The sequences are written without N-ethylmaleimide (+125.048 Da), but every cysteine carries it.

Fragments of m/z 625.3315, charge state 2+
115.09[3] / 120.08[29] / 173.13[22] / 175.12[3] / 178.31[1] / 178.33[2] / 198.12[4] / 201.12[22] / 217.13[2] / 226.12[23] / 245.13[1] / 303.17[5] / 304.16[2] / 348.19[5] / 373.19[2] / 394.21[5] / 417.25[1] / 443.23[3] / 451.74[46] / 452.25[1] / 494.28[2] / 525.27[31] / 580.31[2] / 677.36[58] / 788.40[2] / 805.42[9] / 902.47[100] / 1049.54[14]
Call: SLFPQPYLER, confident
Formula: C59H88N14O16
Theoretical neutral mass: 1248.6503 Da
Matched intensity: 96%
Bond coverage: 8 of 9
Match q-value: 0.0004
Order taken from the database: S1-L2
Marked peaks:
imm. F 120.08
a2 173.13
y1 175.12
internal PQ-CO 198.12
b2 201.12
internal FP-CO 217.13
internal PQ 226.12
internal FP 245.13
y2 304.16
b3 348.19
internal FPQ 373.19
y6-H2O^2 394.21
y3 417.25
y7-NH3^2 443.23
y7^2 451.74
y8^2 525.27
y4 580.31
y5 677.36
y6-NH3 788.40
y6 805.42
y7 902.47
y8 1049.54

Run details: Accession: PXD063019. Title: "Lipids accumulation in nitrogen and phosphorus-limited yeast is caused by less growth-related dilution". Species in the dataset: Yarrowia lipolytica and Rhodotorula toruloides. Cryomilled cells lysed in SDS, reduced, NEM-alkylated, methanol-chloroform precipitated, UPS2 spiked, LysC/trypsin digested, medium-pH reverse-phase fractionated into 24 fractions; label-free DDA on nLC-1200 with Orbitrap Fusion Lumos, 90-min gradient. Recorded for this sample: strain: IFO0880; material: cells; method: label-free data-dependent acquisition, Orbitrap Fusion Lumos. The digestion used trypsin. Fragmentation mode: HCD.